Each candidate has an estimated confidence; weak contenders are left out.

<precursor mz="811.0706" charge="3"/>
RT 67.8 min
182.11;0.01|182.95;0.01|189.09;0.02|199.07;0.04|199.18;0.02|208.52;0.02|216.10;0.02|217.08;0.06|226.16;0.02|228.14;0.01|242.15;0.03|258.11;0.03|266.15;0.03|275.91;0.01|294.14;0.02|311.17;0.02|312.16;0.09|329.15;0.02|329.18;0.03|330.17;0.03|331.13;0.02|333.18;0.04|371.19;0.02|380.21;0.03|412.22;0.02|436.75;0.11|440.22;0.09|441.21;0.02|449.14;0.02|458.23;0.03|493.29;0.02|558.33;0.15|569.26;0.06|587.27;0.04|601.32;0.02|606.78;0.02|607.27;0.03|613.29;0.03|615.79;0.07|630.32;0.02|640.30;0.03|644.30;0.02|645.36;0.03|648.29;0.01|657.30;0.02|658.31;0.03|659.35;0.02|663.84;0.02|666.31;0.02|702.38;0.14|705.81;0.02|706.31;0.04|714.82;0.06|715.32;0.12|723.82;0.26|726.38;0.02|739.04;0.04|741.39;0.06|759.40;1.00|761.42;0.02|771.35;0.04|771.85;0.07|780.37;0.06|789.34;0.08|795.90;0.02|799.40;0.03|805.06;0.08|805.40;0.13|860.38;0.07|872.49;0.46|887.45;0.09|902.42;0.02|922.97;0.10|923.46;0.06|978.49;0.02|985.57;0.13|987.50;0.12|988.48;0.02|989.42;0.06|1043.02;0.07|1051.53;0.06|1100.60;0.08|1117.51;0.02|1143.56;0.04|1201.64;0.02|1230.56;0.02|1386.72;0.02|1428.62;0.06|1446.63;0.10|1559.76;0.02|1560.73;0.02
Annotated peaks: [(333.18, "y3 +GEK"), (558.33, "y5 +PK"), (645.36, "y6 +S"), (702.38, "y7 +G"), (759.40, "y8 +G"), (380.21, "y8²⁺"), (872.49, "y9 +I"), (436.75, "y9²⁺"), (985.57, "y10 +L"), (493.29, "y10²⁺"), (1100.60, "y11 +D"), (1201.64, "y12 +T"), (601.32, "y12²⁺"), (1386.72, "y14 +AN"), (887.45, "y18²⁺"), (922.97, "y19²⁺ +A"), (987.50, "y20²⁺ +E"), (1051.53, "y21²⁺ +Q"), (217.08, "b2 +ES"), (330.17, "b3 +L"), (458.23, "b4 +Q"), (587.27, "b5 +E"), (658.31, "b6 +A"), (715.32, "b7 +G"), (1230.56, "b12"), (615.79, "b12²⁺"), (666.31, "b13²⁺ +T"), (1446.63, "b14 +D"), (723.82, "b14²⁺"), (780.37, "b15²⁺ +L"), (741.39, "y8-H2O"), (371.19, "y8-H2O²⁺"), (978.49, "y20-H2O²⁺"), (1043.02, "y21-NH3²⁺"), (199.07, "b2-H2O"), (312.16, "b3-H2O"), (440.22, "b4-H2O"), (569.26, "b5-H2O"), (640.30, "b6-H2O"), (606.78, "b12-H2O²⁺"), (607.27, "b12-NH3²⁺"), (657.30, "b13-H2O²⁺"), (1428.62, "b14-H2O"), (714.82, "b14-H2O²⁺"), (771.35, "b15-H2O²⁺"), (771.85, "b15-NH3²⁺"), (189.09, "a2"), (805.06, "precursor-H2O³⁺"), (805.40, "precursor-NH3³⁺"), (216.10, "internal NT"), (226.16, "internal PK"), (228.14, "internal IGG"), (242.15, "internal LQ"), (258.11, "internal QE"), (329.15, "internal QEA"), (329.18, "internal SLQ"), (331.13, "internal NTD")]
Putative IDs:
  ESLQEAGKSDANTDLIGGSPKGEK (prob. 99%)
Modifications: none
Theoretical neutral mass: 2430.1874 Da
Error: +1.0 ppm
Share of listed intensity explained: 83%
Bonds covered: 16 of 23
Protein: Monocarboxylate transporter 1 (Slc16a1, P53986)
Location: 212-235
Taxon: Mus musculus
Measured neutral mass: 2430.190 Da

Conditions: The sample originates from Mus musculus. Proteins extracted in 4% SDS, acetone precipitated, reduced/alkylated, LysC/trypsin digested, SDB-RPS StageTip desalted; Easy nLC 1000 with 50 cm C18 column, 240 min gradient, Q Exactive Plus DDA top10 HCD; MaxQuant LFQ. The sample: material: primary hepatocytes; genotype: liver-specific Cluh knockout. The protease here was trypsin. How were the ions fragmented? By HCD.